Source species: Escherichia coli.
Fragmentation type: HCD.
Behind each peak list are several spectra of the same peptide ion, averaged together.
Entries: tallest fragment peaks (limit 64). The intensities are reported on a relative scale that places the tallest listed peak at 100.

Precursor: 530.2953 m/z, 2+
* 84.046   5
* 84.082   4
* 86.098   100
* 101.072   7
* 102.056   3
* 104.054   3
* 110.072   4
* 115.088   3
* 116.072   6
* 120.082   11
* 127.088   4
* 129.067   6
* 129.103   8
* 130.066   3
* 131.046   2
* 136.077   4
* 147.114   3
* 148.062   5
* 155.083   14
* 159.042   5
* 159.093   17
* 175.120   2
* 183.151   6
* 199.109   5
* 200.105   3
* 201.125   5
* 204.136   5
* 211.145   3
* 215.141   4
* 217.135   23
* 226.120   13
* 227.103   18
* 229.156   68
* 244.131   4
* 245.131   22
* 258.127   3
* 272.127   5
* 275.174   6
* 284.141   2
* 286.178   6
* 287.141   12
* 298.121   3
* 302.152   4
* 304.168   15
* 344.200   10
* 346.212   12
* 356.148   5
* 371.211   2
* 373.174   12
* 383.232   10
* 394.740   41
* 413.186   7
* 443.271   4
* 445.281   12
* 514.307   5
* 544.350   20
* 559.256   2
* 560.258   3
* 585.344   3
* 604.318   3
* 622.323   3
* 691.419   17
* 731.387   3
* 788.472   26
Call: (carb)-DLPFVVAAGK (0.99)
Modifications: carbamylation on the N-terminus
Monoisotopic mass: 1058.5760 Da
Protein match: Pseudouridine-5'-phosphate glycosidase (psuG, P33025)
Protein positions: 98-107
Species: Escherichia coli
Stretches of unproven order: none
Peak labels:
* 84.046   5 none
* 84.082   4 imm. K-NH3
* 86.098   100 imm. L/I
* 101.072   7 internal AG-CO
* 102.056   3 none
* 104.054   3 none
* 110.072   4 none
* 115.088   3 none
* 116.072   6 none
* 120.082   11 imm. F
* 127.088   4 none
* 129.067   6 internal AG
* 129.103   8 y1-H2O
* 130.066   3 none
* 131.046   2 a1
* 136.077   4 none
* 147.114   3 y1
* 148.062   5 none
* 155.083   14 none
* 159.042   5 b1
* 159.093   17 none
* 175.120   2 none
* 183.151   6 internal LP-CO
* 199.109   5 none
* 200.105   3 internal AAG
* 201.125   5 none
* 204.136   5 y2
* 211.145   3 internal LP
* 215.141   4 none
* 217.135   23 internal PF-CO
* 226.120   13 none
* 227.103   18 none
* 229.156   68 none
* 244.131   4 a2
* 245.131   22 internal PF
* 258.127   3 none
* 272.127   5 b2
* 275.174   6 y3
* 284.141   2 none
* 286.178   6 none
* 287.141   12 none
* 298.121   3 none
* 302.152   4 none
* 304.168   15 none
* 344.200   10 internal PFV
* 346.212   12 y4
* 356.148   5 none
* 371.211   2 none
* 373.174   12 none
* 383.232   10 none
* 394.740   41 y8²⁺
* 413.186   7 none
* 443.271   4 internal PFVV
* 445.281   12 y5
* 514.307   5 internal PFVVA
* 544.350   20 y6
* 559.256   2 none
* 560.258   3 none
* 585.344   3 internal PFVVAA
* 604.318   3 none
* 622.323   3 none
* 691.419   17 y7
* 731.387   3 none
* 788.472   26 y8